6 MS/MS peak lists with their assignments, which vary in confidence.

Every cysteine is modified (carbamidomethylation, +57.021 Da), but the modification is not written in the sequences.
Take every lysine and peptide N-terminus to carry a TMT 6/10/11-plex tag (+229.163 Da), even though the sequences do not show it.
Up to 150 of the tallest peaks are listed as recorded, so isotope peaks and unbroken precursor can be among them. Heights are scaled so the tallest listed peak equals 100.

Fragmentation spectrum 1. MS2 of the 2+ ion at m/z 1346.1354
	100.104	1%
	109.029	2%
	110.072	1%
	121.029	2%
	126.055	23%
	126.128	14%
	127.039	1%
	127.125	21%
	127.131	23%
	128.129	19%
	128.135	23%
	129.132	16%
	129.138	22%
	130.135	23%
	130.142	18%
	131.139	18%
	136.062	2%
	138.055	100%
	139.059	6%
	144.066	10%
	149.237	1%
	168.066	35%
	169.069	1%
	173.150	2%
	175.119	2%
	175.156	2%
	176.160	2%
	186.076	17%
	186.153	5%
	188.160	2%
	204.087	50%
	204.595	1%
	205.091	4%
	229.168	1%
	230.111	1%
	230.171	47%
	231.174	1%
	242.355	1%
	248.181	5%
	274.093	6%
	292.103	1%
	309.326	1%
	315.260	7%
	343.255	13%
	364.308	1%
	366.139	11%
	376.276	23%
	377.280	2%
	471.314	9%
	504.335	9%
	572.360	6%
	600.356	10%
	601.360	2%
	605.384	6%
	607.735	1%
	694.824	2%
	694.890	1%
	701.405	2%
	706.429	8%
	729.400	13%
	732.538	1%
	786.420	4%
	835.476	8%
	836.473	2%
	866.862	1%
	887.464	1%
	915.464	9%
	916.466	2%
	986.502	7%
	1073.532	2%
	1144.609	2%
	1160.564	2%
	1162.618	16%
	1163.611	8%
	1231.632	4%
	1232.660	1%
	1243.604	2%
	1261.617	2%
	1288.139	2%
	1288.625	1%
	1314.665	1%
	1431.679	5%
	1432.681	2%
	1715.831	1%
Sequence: LQEEGEASSTTS(+79.97)PTEETTQK
Conf.: high
Not ruled out: none
Peak annotations: {"126.128": "reporter", "127.125": "reporter", "127.131": "reporter", "128.129": "reporter", "128.135": "reporter", "129.132": "reporter", "129.138": "reporter", "130.135": "reporter", "130.142": "reporter", "131.139": "reporter", "230.171": "cleaved tag", "231.174": "cleaved tag iso1", "315.260": "a1", "343.255": "b1", "376.276": "y1", "377.280": "y1 iso1", "471.314": "b2", "504.335": "y2", "572.360": "a3", "600.356": "b3", "601.360": "b3 iso1", "605.384": "y3", "701.405": "a4", "706.429": "y4", "729.400": "b4", "786.420": "b5", "835.476": "y5", "836.473": "y5 iso1", "887.464": "a6", "915.464": "b6", "916.466": "b6 iso1", "986.502": "b7", "1073.532": "b8", "1144.609": "y8-H2O", "1160.564": "b9", "1162.618": "y8", "1163.611": "y8 iso1", "1231.632": "y9-H3PO4", "1243.604": "b10-H2O", "1261.617": "b10", "1431.679": "b12-H3PO4", "1432.681": "b12-H3PO4 iso1"}

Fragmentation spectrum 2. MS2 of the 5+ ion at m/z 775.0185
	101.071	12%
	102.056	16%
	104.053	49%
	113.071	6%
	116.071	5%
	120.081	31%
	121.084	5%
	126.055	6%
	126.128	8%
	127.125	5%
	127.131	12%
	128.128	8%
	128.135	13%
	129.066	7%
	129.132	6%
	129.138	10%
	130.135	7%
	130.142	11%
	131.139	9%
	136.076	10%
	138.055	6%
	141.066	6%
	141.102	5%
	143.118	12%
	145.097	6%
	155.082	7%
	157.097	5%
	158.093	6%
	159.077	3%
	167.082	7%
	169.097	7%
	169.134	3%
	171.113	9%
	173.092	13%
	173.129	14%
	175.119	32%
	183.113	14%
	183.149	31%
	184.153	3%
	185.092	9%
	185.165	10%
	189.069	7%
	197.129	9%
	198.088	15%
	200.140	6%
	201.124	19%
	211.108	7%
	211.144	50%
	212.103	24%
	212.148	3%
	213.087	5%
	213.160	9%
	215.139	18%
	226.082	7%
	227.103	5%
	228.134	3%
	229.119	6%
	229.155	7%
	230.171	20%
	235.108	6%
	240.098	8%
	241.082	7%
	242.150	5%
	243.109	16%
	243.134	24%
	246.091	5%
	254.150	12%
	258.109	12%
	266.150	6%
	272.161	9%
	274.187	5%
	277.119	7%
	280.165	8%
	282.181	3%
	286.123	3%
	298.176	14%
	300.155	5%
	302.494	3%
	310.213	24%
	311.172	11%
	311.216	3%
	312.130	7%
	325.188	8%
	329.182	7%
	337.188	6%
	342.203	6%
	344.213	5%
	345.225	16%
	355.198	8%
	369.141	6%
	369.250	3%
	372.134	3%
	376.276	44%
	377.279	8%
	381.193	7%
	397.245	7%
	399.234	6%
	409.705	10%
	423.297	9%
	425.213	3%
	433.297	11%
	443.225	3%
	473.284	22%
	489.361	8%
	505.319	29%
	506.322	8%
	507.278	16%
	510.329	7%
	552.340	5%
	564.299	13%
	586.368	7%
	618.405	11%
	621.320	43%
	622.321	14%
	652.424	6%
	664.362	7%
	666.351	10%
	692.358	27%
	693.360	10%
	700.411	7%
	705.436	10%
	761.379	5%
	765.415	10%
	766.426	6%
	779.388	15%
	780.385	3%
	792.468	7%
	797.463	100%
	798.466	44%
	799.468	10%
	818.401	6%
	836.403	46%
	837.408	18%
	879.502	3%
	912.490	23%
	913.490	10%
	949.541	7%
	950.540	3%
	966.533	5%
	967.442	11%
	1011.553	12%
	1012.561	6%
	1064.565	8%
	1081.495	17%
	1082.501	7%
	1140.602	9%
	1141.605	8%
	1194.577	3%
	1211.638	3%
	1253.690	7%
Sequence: GGYGGASGMGGITAVTVNQSLLSPLVLEVDPNIQAVR with an M+1 precursor
Conf.: high
Not ruled out: none
Peak annotations: {"101.071": "Imm-Q", "102.056": "Imm-E", "104.053": "Imm-M", "126.128": "reporter", "127.125": "reporter", "127.131": "reporter", "128.128": "reporter", "128.135": "reporter", "129.132": "reporter", "129.138": "reporter", "130.135": "reporter", "130.142": "reporter", "131.139": "reporter", "136.076": "Imm-Y", "158.093": "y1-NH3", "175.119": "y1", "228.134": "internal GGI", "230.171": "cleaved tag", "246.091": "internal GMG", "254.150": "internal GIT-H2O", "272.161": "internal GIT", "274.187": "y2", "280.165": "internal LSP-H2O", "298.176": "internal LSP", "310.213": "internal PLV", "311.172": "internal QSL-H2O", "311.216": "internal PLV iso1", "325.188": "internal PNI", "329.182": "internal QSL", "342.203": "internal VLE", "344.213": "b2", "345.225": "y3", "397.245": "internal SPLV", "399.234": "y7++", "423.297": "internal PLVL", "443.225": "internal TVNQ", "473.284": "y4", "507.278": "b3", "552.340": "internal PLVLE", "564.299": "b4", "586.368": "y5", "621.320": "b5", "622.321": "b5 iso1", "664.362": "a6", "692.358": "b6", "693.360": "b6 iso1", "700.411": "y6", "761.379": "b7-H2O", "779.388": "b7", "780.385": "b7 iso1", "797.463": "y7", "798.466": "y7 iso1", "799.468": "y7 iso2", "818.401": "b8-H2O", "836.403": "b8", "837.408": "b8 iso1", "912.490": "y8", "913.490": "y8 iso1", "1011.553": "y9", "1012.561": "y9 iso1", "1081.495": "b11", "1082.501": "b11 iso1", "1140.602": "y10", "1141.605": "y10 iso1", "1194.577": "b12", "1253.690": "y11"}

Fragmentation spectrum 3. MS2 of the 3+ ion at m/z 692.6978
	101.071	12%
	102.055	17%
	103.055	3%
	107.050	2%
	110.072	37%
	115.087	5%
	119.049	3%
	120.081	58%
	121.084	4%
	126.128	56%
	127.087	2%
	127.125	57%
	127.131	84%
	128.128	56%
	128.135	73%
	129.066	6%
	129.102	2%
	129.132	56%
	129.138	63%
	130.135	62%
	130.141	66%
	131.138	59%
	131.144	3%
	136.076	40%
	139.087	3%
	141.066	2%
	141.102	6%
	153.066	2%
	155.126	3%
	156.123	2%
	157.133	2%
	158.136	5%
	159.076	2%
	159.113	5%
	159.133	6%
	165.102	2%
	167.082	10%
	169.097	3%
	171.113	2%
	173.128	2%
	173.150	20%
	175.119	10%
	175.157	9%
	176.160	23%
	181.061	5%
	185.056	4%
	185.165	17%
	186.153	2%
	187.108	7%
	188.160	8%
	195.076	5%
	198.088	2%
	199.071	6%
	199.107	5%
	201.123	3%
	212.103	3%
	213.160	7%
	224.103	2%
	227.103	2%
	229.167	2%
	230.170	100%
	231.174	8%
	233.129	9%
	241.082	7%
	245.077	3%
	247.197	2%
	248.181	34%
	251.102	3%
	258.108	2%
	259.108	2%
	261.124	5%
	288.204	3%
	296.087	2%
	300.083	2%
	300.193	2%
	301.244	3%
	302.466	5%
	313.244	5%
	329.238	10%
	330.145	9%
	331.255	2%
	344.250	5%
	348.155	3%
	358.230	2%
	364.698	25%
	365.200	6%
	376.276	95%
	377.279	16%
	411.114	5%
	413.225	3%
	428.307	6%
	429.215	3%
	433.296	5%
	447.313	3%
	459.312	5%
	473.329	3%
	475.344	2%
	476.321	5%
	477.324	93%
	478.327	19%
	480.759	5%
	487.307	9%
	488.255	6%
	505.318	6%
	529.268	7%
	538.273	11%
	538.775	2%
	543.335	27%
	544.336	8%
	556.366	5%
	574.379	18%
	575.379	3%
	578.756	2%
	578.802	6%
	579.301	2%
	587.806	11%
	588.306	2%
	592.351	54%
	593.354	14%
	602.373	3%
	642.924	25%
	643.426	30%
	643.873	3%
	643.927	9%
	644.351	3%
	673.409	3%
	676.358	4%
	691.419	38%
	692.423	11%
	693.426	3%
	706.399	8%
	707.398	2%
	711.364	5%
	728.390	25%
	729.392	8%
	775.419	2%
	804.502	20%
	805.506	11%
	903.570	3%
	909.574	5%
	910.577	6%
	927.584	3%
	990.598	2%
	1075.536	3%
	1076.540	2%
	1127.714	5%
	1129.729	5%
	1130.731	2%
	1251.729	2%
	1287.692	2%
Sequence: RESGS(+79.97)PYSVLVDTK
Conf.: fairly high
Not ruled out: none
Peak annotations: {"102.055": "Imm-E", "126.128": "reporter", "127.125": "reporter", "127.131": "reporter", "128.128": "reporter", "128.135": "reporter", "129.132": "reporter", "129.138": "reporter", "130.135": "reporter", "130.141": "reporter", "131.138": "reporter", "131.144": "reporter", "136.076": "Imm-Y", "230.170": "cleaved tag", "231.174": "cleaved tag iso1", "300.193": "internal SVL", "330.145": "internal PYS-H2O", "348.155": "internal PYS", "364.698": "b5-H3PO4++", "365.200": "b5-H3PO4++ iso1", "376.276": "y1", "377.279": "y1 iso1", "413.225": "b6-H3PO4++", "459.312": "y2-H2O", "477.324": "y2", "478.327": "y2 iso1", "538.273": "b8-H3PO4++", "538.775": "b8-H3PO4++ iso1", "587.806": "b9-H3PO4++", "588.306": "b9-H3PO4++ iso1", "592.351": "y3", "593.354": "y3 iso1", "644.351": "b10-H3PO4++", "673.409": "y4-H2O", "728.390": "b5-H3PO4", "729.392": "b5-H3PO4 iso1", "804.502": "y5", "805.506": "y5 iso1", "903.570": "y6", "990.598": "y7", "1075.536": "b8-H3PO4", "1076.540": "b8-H3PO4 iso1", "1287.692": "b10-H3PO4"}

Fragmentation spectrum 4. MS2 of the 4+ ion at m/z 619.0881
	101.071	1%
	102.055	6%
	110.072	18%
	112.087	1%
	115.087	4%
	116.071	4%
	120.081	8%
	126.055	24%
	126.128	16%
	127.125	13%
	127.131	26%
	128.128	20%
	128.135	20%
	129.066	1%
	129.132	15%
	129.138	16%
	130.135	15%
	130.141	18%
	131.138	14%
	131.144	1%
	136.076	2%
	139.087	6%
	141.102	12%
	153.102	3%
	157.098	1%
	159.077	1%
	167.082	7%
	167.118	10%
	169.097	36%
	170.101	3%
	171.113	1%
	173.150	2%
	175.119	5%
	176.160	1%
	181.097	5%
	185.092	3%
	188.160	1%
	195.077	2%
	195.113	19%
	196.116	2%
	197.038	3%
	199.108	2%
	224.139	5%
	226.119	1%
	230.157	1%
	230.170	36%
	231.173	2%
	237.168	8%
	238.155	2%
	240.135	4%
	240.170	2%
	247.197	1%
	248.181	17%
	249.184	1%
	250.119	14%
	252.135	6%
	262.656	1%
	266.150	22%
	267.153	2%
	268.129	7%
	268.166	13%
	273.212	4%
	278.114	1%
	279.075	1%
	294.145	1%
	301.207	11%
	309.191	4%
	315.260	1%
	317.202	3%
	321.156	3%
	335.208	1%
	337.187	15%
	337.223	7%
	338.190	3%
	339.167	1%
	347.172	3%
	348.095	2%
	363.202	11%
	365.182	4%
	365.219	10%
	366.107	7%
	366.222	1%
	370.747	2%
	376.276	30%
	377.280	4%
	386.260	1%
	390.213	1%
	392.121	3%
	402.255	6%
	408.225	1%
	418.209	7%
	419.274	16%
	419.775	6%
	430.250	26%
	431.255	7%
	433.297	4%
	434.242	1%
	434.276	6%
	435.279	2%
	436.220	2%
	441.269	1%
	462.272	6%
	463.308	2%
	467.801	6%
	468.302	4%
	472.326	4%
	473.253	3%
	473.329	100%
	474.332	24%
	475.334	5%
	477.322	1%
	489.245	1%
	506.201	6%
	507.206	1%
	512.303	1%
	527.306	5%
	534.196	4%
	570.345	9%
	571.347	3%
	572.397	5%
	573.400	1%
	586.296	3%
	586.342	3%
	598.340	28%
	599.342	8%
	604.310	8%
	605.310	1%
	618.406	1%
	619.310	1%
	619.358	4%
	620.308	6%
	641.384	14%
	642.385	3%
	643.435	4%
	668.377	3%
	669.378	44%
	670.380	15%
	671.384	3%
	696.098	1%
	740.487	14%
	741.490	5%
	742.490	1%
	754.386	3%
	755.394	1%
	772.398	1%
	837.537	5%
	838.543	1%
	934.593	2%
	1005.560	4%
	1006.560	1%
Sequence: unknown

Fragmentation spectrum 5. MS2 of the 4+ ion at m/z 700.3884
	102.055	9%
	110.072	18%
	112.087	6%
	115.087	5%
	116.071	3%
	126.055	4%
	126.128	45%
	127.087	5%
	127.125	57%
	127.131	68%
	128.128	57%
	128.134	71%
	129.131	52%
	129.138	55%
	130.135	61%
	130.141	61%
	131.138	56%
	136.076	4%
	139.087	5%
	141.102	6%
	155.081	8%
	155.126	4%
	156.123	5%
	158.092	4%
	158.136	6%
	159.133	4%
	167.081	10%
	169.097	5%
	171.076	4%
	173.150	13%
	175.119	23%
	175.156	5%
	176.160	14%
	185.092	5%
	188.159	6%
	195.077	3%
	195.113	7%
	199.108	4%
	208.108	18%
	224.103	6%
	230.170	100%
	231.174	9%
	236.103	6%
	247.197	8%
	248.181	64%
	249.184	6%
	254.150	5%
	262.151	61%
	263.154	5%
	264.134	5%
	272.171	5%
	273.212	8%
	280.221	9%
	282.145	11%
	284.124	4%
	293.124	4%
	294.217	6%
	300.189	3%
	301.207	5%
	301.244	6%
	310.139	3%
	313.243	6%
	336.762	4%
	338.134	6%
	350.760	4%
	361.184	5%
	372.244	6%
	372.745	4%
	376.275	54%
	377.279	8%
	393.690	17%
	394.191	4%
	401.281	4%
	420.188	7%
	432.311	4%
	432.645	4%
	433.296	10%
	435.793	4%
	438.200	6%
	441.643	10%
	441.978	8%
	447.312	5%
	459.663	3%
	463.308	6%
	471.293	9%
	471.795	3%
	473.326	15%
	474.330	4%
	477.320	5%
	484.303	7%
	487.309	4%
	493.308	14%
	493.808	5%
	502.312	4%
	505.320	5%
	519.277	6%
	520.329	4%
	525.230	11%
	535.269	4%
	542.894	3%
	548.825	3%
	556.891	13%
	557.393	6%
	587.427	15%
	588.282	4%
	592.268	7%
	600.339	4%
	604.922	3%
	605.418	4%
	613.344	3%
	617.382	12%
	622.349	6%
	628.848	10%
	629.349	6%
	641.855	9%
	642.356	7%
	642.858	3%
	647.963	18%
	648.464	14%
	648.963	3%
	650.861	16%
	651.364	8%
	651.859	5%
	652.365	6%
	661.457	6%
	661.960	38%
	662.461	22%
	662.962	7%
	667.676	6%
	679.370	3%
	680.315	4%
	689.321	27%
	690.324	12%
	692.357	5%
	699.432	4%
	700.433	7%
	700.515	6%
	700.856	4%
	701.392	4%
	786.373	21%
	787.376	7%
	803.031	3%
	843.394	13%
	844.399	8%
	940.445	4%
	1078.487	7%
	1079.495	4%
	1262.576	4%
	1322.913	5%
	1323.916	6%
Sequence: no confident match

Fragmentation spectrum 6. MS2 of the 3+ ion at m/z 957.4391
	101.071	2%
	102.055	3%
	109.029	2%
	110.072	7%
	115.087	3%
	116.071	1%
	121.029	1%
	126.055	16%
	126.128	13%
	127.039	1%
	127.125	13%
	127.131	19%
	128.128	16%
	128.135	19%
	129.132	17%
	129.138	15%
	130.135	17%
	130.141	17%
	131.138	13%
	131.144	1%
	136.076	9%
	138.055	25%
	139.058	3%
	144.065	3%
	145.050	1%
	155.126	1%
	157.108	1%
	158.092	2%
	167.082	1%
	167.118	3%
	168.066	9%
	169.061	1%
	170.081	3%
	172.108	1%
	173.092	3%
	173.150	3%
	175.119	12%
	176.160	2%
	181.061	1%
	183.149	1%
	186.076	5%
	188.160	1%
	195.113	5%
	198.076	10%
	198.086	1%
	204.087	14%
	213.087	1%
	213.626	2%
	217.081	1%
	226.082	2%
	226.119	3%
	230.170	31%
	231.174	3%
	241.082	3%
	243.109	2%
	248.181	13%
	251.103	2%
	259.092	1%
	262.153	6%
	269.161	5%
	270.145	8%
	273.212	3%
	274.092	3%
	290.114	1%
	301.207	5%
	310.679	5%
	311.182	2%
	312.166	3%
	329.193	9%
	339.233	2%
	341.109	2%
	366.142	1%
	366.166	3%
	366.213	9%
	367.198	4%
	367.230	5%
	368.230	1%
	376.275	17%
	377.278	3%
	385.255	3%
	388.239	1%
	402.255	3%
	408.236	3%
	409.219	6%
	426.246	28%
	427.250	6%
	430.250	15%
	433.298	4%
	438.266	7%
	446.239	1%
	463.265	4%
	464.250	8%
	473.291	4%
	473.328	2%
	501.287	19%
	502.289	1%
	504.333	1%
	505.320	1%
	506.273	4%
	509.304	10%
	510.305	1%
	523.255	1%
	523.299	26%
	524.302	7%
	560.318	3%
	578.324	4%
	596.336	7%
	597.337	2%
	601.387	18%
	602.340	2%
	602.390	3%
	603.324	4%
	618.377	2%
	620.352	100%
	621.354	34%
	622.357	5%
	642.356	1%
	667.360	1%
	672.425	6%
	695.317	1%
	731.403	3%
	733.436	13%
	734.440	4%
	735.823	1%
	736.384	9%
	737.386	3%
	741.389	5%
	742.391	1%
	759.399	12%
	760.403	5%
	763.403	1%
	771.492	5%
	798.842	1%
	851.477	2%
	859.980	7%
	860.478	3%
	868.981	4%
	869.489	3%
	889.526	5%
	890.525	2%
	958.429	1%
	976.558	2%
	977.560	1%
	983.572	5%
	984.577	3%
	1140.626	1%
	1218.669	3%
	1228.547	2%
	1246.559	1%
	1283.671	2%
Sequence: no reliable match

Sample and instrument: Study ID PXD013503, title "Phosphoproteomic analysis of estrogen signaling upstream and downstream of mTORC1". Origin (species): Homo sapiens. The experiment used Q Exactive as its mass spectrometer.